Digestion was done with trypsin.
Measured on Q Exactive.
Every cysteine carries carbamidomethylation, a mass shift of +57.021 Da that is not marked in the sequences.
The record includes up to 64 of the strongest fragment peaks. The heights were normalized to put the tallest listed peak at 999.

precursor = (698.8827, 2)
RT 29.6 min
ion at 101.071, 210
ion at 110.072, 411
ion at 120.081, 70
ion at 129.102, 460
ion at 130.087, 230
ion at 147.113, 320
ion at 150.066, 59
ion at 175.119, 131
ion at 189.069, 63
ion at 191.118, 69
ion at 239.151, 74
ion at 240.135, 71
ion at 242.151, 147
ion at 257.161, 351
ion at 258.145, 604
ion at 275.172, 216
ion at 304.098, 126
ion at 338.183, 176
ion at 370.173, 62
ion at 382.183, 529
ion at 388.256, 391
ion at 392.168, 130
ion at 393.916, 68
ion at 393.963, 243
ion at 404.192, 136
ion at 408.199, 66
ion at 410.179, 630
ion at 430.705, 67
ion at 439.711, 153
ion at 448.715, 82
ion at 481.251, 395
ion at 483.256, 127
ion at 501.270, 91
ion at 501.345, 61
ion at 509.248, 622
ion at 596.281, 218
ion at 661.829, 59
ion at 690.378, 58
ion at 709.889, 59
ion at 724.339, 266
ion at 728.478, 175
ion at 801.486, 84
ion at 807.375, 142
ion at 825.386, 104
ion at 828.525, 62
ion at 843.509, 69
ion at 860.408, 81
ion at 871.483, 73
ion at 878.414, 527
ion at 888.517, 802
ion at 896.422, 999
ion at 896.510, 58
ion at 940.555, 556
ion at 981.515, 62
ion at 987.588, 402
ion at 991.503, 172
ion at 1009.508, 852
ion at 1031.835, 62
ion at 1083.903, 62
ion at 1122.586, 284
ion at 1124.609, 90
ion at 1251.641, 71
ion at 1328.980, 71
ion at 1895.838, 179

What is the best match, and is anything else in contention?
{"TGGGHVSGATALLQK": "confident, 99%"}

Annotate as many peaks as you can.
147.11 = y1; 275.17 = y2; 388.26 = y3; 501.35 = y4; 801.49 = y8; 888.52 = y9; 987.59 = y10; 410.18 = b5; 509.25 = b6; 596.28 = b7; 724.34 = b9; 825.39 = b10; 896.42 = b11; 448.72 = b11++; 1009.51 = b12; 1122.59 = b13; 129.10 = y1-H2O; 130.09 = y1-NH3; 257.16 = y2-H2O; 258.15 = y2-NH3; 871.48 = y9-NH3; 392.17 = b5-H2O; 807.38 = b10-H2O; 404.19 = b10-H2O++; 878.41 = b11-H2O; 439.71 = b11-H2O++; 991.50 = b12-H2O; 382.18 = a5; 481.25 = a6; 981.52 = a12; 242.15 = internal LQ; 101.07 = imm. Q; 110.07 = imm. H

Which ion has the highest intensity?
That's b11 at m/z 896.422, in other words the first 11 residues (TGGGHVSGATA), charge 1+.

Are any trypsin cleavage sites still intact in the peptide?
It has none.

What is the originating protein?
Glycosyltransferase (FUT82_06645, A0A0B7GTH7, Treponema phagedenis), residues 12 to 26.

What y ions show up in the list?
y1, y2, y3, y4, y8, y9 and y10.